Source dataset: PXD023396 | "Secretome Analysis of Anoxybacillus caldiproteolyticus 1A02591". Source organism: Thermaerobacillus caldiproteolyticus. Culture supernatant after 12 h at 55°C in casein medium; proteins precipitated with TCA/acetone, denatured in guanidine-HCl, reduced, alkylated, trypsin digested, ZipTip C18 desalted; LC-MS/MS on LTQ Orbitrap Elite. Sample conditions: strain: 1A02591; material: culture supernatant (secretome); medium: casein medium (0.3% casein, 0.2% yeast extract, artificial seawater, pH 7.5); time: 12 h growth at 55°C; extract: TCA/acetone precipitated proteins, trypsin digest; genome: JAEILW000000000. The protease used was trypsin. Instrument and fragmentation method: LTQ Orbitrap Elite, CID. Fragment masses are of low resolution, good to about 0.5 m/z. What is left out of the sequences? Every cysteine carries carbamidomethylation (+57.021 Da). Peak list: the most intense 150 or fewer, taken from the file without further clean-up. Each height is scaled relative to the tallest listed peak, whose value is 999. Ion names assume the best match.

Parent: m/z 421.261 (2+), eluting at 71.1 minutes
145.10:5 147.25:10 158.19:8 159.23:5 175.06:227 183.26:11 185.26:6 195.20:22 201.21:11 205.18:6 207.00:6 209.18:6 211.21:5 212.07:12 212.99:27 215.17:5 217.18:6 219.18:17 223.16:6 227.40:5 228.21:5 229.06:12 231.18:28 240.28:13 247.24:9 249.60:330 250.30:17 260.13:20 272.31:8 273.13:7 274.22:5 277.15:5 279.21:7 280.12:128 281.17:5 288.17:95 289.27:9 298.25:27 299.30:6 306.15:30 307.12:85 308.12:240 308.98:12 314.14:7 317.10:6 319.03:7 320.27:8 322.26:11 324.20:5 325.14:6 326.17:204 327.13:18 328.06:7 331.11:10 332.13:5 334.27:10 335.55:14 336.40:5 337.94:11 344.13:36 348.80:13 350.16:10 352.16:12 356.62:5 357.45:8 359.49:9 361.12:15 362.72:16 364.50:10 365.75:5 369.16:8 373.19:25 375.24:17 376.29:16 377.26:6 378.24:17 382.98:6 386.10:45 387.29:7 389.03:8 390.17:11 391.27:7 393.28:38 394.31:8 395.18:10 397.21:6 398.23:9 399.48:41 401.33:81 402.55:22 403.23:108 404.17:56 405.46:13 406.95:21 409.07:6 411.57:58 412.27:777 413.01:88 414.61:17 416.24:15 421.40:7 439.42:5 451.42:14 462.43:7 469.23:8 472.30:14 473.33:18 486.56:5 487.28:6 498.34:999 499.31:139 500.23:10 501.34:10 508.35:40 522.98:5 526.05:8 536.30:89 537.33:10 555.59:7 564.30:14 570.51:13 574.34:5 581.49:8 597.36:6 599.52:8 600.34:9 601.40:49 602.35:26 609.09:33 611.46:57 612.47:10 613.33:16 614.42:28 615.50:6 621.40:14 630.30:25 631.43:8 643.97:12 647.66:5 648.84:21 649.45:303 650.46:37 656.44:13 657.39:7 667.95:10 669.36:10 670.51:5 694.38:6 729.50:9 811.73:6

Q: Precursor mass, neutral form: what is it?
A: A neutral mass of 840.507 Da follows from (m/z − 1.00728) × 2.

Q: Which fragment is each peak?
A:
175.06	y1
212.99	b2-H2O
231.18	b2
249.60	y4++
288.17	y2
306.15	y5++
326.17	b3-H2O
344.13	b3
401.33	y3
412.27	parent-H2O++
413.01	parent-NH3++
498.34	y4
499.31	y4 13C
536.30	b5-H2O
537.33	b5-H2O 13C
611.46	y5
612.47	y5 13C
649.45	b6-H2O
650.46	b6-H2O 13C

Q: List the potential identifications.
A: ETLPLIR
Assignment confidence: fairly high